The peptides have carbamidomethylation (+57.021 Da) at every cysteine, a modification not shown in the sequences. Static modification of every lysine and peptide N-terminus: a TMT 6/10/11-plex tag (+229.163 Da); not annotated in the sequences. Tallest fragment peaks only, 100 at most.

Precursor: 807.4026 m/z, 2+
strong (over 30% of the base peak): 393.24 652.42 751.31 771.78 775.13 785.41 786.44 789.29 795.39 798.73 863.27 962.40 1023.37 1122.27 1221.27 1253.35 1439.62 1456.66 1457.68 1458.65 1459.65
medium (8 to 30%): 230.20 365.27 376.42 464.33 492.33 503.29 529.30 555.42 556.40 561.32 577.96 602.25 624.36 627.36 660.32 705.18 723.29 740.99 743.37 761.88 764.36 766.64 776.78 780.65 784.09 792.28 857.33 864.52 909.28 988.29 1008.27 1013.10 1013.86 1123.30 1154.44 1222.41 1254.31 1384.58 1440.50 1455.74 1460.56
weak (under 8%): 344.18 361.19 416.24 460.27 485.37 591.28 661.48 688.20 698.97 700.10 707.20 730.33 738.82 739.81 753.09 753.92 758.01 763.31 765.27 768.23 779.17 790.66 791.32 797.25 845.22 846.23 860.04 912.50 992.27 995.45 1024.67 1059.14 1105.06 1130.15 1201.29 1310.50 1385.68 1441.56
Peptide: YVCVGTNMVGER
Chance of being right: 99%
Modifications: only the fixed ones
Calculated mass: 1612.7904 Da
Precursor mass error: +0.1 ppm
Intensity explained: 43%
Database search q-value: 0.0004
Species: Homo sapiens
Precursor neutral mass: 1612.791 Da
Peak labels: y3+ 361.19, a1+ 365.27, b1+ 393.24, y4+ 460.27, a2+ 464.33, b2+ 492.33, y5+ 591.28, a3+ 624.36, b3+ 652.42, y6-NH3+ 688.20, y6+ 705.18, a4+ 723.29, b4+ 751.31, precursor-H2O++ 798.73, y8-H2O+ 845.22, y8-NH3+ 846.23, y8+ 863.27, b6+ 909.28, y9+ 962.40, a7+ 995.45, b7+ 1023.37, y10+ 1122.27, y10+ iso1 1123.30, b8+ 1154.44, y11+ 1221.27, y11+ iso1 1222.41, b9+ 1253.35, b9+ iso1 1254.31, b10+ 1310.50, b11+ 1439.62, b11+ iso1 1440.50

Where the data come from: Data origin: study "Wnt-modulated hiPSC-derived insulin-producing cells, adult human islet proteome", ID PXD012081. This sample is of Homo sapiens origin. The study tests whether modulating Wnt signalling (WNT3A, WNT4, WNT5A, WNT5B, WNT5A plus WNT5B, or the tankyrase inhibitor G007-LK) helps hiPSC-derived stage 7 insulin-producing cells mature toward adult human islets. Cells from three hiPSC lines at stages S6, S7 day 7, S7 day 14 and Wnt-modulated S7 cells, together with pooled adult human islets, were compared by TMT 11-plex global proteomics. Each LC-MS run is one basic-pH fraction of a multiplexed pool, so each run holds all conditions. Digestion: trypsin. Tandem mass spectra were obtained on Orbitrap Fusion by means of CID fragmentation. Fragment masses are of low resolution, good to about 0.5 m/z.